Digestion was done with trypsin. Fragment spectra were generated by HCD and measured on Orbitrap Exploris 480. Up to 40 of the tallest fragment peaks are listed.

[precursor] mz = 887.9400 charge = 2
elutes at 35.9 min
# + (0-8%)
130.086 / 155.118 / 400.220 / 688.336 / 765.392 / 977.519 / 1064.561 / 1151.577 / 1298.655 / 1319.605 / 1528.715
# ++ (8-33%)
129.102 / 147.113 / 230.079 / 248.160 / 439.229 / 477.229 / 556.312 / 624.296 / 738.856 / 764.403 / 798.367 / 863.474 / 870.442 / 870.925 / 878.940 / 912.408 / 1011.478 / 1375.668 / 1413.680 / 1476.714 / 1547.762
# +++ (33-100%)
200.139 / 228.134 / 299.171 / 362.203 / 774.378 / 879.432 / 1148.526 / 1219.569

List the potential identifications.
NIATGVAHVNSSFN[Deamidated]NTK
Confidence: 98%

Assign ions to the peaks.
200.139 is a2, 228.134 is b2, 1219.569 is y11, 879.432 is p-NH3++, 362.203 is y3, 299.171 is b3, 1148.526 is y10, 774.378 is y15++, 477.229 is y4, 1011.478 is y9, 738.856 is y14++, 863.474 is b9, 248.160 is y2, 1476.714 is y14, 764.403 is b8, 912.408 is y8, 1375.668 is y13, 1547.762 is y15, 798.367 is y7, 439.229 is b5-H2O, 129.102 is y1-H2O, 878.940 is p-H2O++, 147.113 is y1, 624.296 is y5, 556.312 is b6, 230.079 is N[Deamidated]N internal, 1413.680 is b14, 400.220 is b4, 688.336 is y13++, 130.086 is y1-NH3, 977.519 is b10, 1298.655 is b13, 1151.577 is b12, 1064.561 is b11

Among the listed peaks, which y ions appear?
y1, y2, y3, y4, y5, y7, y8, y9, y10, y11, y13, y14 and y15.

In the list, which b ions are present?
b2, b3, b4, b6, b8, b9, b10, b11, b12, b13 and b14.

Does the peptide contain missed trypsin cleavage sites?
No, none.

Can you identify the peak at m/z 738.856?
That's y14++ at m/z 738.856, in other words the last 14 residues (TGVAHVNSSFNNTK), charge 2+.